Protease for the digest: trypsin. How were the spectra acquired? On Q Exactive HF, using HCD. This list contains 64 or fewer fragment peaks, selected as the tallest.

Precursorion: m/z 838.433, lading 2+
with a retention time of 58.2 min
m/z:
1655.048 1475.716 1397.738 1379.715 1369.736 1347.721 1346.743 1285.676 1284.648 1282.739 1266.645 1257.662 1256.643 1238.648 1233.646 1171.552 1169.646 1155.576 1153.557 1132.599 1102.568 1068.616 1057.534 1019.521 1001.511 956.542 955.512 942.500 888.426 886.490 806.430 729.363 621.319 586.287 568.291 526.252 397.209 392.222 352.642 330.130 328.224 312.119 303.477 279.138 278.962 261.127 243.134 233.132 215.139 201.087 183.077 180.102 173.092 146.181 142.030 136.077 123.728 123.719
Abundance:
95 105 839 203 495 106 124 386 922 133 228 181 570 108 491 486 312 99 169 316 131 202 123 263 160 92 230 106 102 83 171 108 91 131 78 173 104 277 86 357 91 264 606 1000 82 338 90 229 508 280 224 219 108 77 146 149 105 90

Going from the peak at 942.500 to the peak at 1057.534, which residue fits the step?
With a residue mass of 115.027, aspartate (D) matches the gap of 115.034.

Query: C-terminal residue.
L/I = leucine or isoleucine.

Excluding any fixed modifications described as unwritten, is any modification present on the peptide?
Yes, it has oxidation on M13.

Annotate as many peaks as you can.
y2 +M(ox)I at 279.138, y3 +I at 392.222, y8 at 1019.521, y9 +L at 1132.599, y10 +T at 1233.646, y11 +L at 1346.743, b2 +EA at 201.087, b3 +E at 330.130, b8 at 942.500, b9 +D at 1057.534, b10 +N at 1171.552, b10++ at 586.287, b11 +I at 1284.648, b12 +I at 1397.738, y2-CH4SO at 215.139, y2-H2O at 261.127, y3-CH4SO at 328.224, y8-H2O at 1001.511, y11-CH4SO at 1282.739, b2-H2O at 183.077, b3-H2O at 312.119, b5-H2O at 526.252, b10-H2O at 1153.557, b11-H2O at 1266.645, b12-H2O at 1379.715, a2 at 173.092, a12 at 1369.736, prec-CH4SO++ at 806.430, internal EL at 243.134

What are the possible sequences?
EAELTLERDNIIM(ox)I, 0.99